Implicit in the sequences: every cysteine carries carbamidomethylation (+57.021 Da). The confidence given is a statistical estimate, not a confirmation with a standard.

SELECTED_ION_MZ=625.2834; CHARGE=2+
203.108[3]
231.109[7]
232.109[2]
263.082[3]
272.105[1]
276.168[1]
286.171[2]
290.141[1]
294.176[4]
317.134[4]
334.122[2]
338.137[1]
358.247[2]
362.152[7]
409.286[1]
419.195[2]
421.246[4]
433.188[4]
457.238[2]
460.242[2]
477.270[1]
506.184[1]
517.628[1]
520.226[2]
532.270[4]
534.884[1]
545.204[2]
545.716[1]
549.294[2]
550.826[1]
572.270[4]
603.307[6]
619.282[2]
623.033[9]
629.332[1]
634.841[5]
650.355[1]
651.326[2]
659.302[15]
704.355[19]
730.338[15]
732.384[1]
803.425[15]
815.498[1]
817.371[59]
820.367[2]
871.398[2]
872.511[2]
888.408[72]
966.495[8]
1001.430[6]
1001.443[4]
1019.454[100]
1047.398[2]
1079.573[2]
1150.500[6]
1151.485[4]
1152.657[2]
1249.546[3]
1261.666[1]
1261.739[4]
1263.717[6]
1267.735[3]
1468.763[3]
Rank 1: VMMASASDYFK
Certainty: 0.99
Molecular formula: C55H84N12O17S2
Backbone bonds with an ion: 9 of 10
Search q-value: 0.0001
From protein: Kelch-like protein 13 (Klhl13, Q80TF4)
Organism: Mus musculus
Precursor neutral mass: 1248.552 Da
Residues whose order the peaks leave open: F10-K11
Peak identities: y9 at 1019.454; y8 at 888.408; y7 at 817.371; y5 at 659.302; y6 at 730.338; b3 at 362.152; y10 at 1150.500; y4 at 572.270; y2 at 294.176; b4 at 433.188; y9-18 at 1001.443; y3 at 457.238; b5 at 520.226; y8-17 at 871.398; MMA internal at 334.122; y2-18 at 276.168

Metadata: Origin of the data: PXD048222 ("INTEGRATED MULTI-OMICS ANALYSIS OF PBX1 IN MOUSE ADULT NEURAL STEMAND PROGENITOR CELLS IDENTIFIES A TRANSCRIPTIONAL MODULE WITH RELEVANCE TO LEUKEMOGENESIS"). The sample is from Mus musculus. The study examines how the transcription factor PBX1 acts in adult mouse neurogenesis, combining ChIP-seq, ATAC-seq, RNA-seq and spatial transcriptomics. Mass spectrometry was used to validate predicted PBX1 interaction partners, such as the class I bHLH proteins TCF3, TCF4 and TCF12, in adult neural stem and progenitor cells. Enzymatic digestion was performed using trypsin. MS/MS acquired on timsTOF Pro 2. Processing: isotope clusters collapsed and converted to charge 1; other peaks left as measured.